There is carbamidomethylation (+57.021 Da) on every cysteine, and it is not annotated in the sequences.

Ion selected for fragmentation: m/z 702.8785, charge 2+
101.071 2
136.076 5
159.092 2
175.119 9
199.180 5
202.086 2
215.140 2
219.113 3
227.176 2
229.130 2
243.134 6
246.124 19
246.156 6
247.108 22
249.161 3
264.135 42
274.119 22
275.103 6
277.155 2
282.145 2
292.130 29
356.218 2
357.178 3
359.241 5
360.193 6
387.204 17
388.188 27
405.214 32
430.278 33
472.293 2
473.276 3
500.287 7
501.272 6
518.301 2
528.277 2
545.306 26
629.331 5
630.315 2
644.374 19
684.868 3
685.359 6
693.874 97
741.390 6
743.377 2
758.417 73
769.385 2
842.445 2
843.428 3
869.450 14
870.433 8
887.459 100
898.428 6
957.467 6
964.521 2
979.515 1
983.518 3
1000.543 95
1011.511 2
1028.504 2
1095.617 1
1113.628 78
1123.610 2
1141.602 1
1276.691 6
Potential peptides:
#1 QYLLENVDALAR - 99%
PTMs: none; Chemical formula: C62H101N17O20; Mass error: +1.1 ppm; Bond coverage: 11 of 11; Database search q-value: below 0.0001; Protein: Thioredoxin-like protein HCF164, chloroplastic (KIW84_024809, A0A9D4YHQ4); Location: 217-228; Protein's organism: Pisum sativum; Measured neutral mass: 1403.742 Da
Fragment assignments:
101.07 → a1
136.08 → imm(Y)
175.12 → y1
199.18 → int LL-CO
215.14 → int LE-CO
227.18 → int LL
229.13 → y2-NH3
243.13 → int LE
246.16 → y2
249.16 → int YL-CO
264.14 → a2
274.12 → b2-H2O
275.10 → b2-NH3
277.16 → int YL
292.13 → b2
356.22 → int LLE
357.18 → int LEN
359.24 → y3
387.20 → b3-H2O
388.19 → b3-NH3
405.21 → b3
430.28 → y4
500.29 → b4-H2O
501.27 → b4-NH3
518.30 → b4
528.28 → y5-NH3
545.31 → y5
629.33 → b5-H2O
630.32 → b5-NH3
644.37 → y6
693.87 → p-H2O++
741.39 → y7-NH3
743.38 → b6-H2O
758.42 → y7
842.45 → b7-H2O
843.43 → b7-NH3
869.45 → y8-H2O
870.43 → y8-NH3
887.46 → y8
957.47 → b8-H2O
983.52 → y9-NH3
1000.54 → y9
1028.50 → b9-H2O
1095.62 → y10-H2O
1113.63 → y10
1276.69 → y11

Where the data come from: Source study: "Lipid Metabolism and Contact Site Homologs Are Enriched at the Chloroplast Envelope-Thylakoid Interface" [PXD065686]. This sample is of Lathyrus oleraceus origin. Sample details: material: chloroplast membrane fraction; extract: sucrose gradient membrane fraction, in-gel tryptic digest. The peptides result from digestion with trypsin. MS instrument: Orbitrap Eclipse.